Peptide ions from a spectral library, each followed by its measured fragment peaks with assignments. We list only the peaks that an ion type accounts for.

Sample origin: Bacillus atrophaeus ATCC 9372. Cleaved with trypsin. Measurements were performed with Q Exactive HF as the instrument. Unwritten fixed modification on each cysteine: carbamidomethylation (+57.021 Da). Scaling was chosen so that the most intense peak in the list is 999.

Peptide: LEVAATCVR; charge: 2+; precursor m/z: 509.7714
- 72.08	228 [V immonium]
- 74.06	47 [T immonium]
- 84.04	55 [E-H2O immonium]
- 86.10	870 [L/I immonium]
- 102.06	87 [E immonium]
- 143.12	101 [int(VA-CO)]
- 171.11	124 [int(VA)]
- 175.12	130 [y(1)]
- 215.14	846 [a(2)]
- 243.13	999 [b(2)]
- 274.19	22 [y(2)]
- 330.17	26 [y(6)-H2O(2+)]
- 342.20	140 [b(3)]
- 413.24	26 [b(4)]
- 434.22	61 [y(3)]
- 518.24	24 [y(4)-NH3]
- 535.26	192 [y(4)]
- 606.30	493 [y(5)]
- 677.34	741 [y(6)]
- 776.41	766 [y(7)]
- 905.45	75 [y(8)]
Posterior probability: 0.99

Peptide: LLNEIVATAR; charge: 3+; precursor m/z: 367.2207
- 86.10	999 [L/I immonium]
- 87.06	74 [N immonium]
- 175.12	257 [y(1)]
- 199.18	121 [a(2)]
- 226.08	96 [int(NE-H2O)]
- 244.09	184 [int(NE)]
- 341.22	95 [b(3)]
- 347.20	224 [y(3)]
- 357.18	234 [int(LNE)]
- 418.24	823 [y(4)]
- 470.26	363 [b(4)]
- 517.31	380 [y(5)]
Posterior probability: 0.99

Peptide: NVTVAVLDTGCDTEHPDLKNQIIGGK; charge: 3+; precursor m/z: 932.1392
- 201.12	193 [int(VT)]
- 214.12	739 [b(2)]
- 261.15	266 [y(3)]
- 272.16	291 [int(TVA)]
- 297.16	978 [b(3)-H2O]
- 315.17	313 [b(3)]
- 371.23	111 [int(VTVA)]
- 374.24	331 [y(4)]
- 396.22	581 [b(4)-H2O]
- 414.23	113 [b(4)]
- 467.26	200 [b(5)-H2O]
- 485.27	389 [b(5)]
- 566.33	200 [b(6)-H2O]
- 567.32	109 [b(6)-NH3]
- 584.34	224 [b(6)]
- 615.38	123 [y(6)]
- 729.43	132 [y(7)]
- 775.42	137 [y(14)(2+)]
- 857.51	121 [y(8)]
- 941.46	297 [y(17)(2+)]
- 970.59	273 [y(9)]
- 991.99	454 [y(18)(2+)]
- 1049.49	803 [y(19)(2+)]
- 1097.51	155 [y(20)-NH3(2+)]
- 1106.04	889 [y(20)(2+)]
- 1155.58	688 [y(21)(2+)]
- 1182.68	777 [y(11)]
- 1191.10	999 [y(22)(2+)]
- 1240.60	272 [y(23)(2+)]
- 1291.16	551 [y(24)(2+)]
- 1319.73	291 [y(12)]
- 1549.82	170 [y(14)]
- 1982.94	117 [y(18)]
Posterior probability: 0.99

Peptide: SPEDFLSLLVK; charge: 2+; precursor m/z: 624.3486
- 102.06	207 [E immonium]
- 120.08	999 [F immonium]
- 129.10	980 [y(1)-H2O]
- 130.09	289 [y(1)-NH3]
- 147.11	640 [y(1)]
- 157.10	899 [a(2)]
- 173.13	199 [int(LS-CO)]
- 185.09	715 [b(2)]
- 199.11	250 [int(PE-CO)]
- 201.12	311 [int(LS)]
- 227.10	452 [int(PE)]
- 246.18	369 [y(2)]
- 314.14	185 [b(3)]
- 342.13	279 [int(PED)]
- 359.26	220 [y(3)]
- 429.16	244 [b(4)]
- 559.38	323 [y(5)]
- 580.83	490 [y(10)(2+)]
- 672.47	218 [y(6)]
- 819.53	278 [y(7)]
- 934.56	646 [y(8)]
- 1063.61	390 [y(9)]
Posterior probability: 0.99

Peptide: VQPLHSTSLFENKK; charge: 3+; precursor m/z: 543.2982
- 120.08	204 [F immonium]
- 129.10	999 [y(1)-H2O]
- 130.09	216 [y(1)-NH3]
- 147.11	235 [y(1)]
- 200.14	248 [a(2)]
- 211.11	402 [b(2)-NH3]
- 228.13	468 [b(2)]
- 348.20	188 [int(PLH)]
- 389.25	183 [y(3)]
- 586.80	242 [y(10)-H2O(2+)]
- 595.81	811 [y(10)(2+)]
- 652.35	161 [y(11)(2+)]
- 665.36	120 [y(5)]
- 700.88	746 [y(12)(2+)]
- 756.40	153 [y(13)-NH3(2+)]
- 865.47	192 [y(7)]
- 966.52	197 [y(8)]
- 1053.55	430 [y(9)]
- 1190.62	94 [y(10)]
Posterior probability: 0.99